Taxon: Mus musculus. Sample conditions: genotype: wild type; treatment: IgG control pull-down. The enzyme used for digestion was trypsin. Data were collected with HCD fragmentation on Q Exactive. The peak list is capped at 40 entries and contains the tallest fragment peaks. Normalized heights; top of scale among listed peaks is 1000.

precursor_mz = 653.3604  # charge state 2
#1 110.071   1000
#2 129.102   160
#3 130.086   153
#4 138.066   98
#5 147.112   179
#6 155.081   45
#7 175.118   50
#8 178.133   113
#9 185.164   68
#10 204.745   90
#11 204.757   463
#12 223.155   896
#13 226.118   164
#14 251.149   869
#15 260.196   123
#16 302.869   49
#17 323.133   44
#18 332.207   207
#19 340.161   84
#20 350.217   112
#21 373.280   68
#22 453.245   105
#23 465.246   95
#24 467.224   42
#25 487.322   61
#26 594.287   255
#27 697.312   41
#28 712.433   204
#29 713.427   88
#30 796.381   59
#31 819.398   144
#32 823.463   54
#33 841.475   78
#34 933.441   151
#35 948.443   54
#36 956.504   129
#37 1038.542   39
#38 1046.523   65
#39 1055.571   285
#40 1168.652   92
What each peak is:
- y1, 147.112
- y2, 260.196
- y3, 373.280
- y4, 487.322
- y6, 712.433
- y7, 841.475
- y8, 956.504
- y9, 1055.571
- y10, 1168.652
- b2, 251.149
- b3, 350.217
- b4, 465.246
- b5, 594.287
- b7, 819.398
- b8, 933.441
- b8 2+, 467.224
- b9, 1046.523
- y1-H2O, 129.102
- y1-NH3, 130.086
- y7-H2O, 823.463
- y9-NH3, 1038.542
- b3-H2O, 332.207
- a2, 223.155
- PQ internal, 226.118
- PQN internal, 340.161
- PQNL internal, 453.245
- imm. H, 110.071
Top hit: HLVDEPQNLIK
Confidence in the match: very high
Precursor error: -2.0 ppm
Intensity explained: 82%
Cleavages seen: 9 of 10
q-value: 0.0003
From protein: Albumin (ALB, P02769)
Position in protein: 402-412
Organism: Bos taurus
Order taken from the database: P6-Q7